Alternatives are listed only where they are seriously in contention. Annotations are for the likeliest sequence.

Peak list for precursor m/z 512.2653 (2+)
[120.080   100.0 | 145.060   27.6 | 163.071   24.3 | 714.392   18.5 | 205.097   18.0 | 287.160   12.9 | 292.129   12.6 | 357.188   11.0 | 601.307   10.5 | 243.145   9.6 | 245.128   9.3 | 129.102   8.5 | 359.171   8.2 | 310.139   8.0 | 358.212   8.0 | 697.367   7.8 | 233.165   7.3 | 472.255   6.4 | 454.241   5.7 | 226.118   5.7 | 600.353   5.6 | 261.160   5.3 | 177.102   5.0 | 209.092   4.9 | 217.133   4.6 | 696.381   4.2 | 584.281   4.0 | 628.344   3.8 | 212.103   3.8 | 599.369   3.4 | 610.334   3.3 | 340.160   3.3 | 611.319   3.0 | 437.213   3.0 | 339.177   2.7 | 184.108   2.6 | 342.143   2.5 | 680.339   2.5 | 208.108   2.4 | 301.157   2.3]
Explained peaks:
m/z 163.071: y2 +GS
m/z 310.139: y3 +F
m/z 243.145: b2 +NK
m/z 357.188: b3 +N
m/z 454.241: b4 +P
m/z 601.307: b5 +F
m/z 301.157: b5++
m/z 714.392: b6 +L
m/z 145.060: y2-H2O
m/z 292.129: y3-H2O
m/z 226.118: b2-NH3
m/z 339.177: b3-H2O
m/z 340.160: b3-NH3
m/z 437.213: b4-NH3
m/z 584.281: b5-NH3
m/z 696.381: b6-H2O
m/z 697.367: b6-NH3
m/z 177.102: int FG-CO
m/z 184.108: int NP-CO
m/z 205.097: int FG
m/z 212.103: int NP
m/z 217.133: int PF-CO
m/z 233.165: int FL-CO
m/z 245.128: int PF
m/z 261.160: int FL
m/z 358.212: int PFL
m/z 359.171: int NPF
m/z 472.255: int NPFL
m/z 120.080: immonium F
ID: NKNPFLFGS
Match confidence: 0.99
Monoisotopic mass: 1022.5185 Da
Error: -2.4 ppm
Intensity explained: 87%
Backbone bonds with an ion: 6 of 8
Residues the ladder does not order: N1-K2, G8-S9

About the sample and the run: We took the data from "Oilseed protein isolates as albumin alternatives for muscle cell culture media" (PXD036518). Recorded for this sample: organism: Glycine max; material: soybean protein isolate; extract: alkaline extraction, acid precipitation, soluble at pH 7.2, ultrafiltration 3 kDa. The protease here was trypsin. Recorded with HCD fragmentation (instrument: Orbitrap Exploris 480).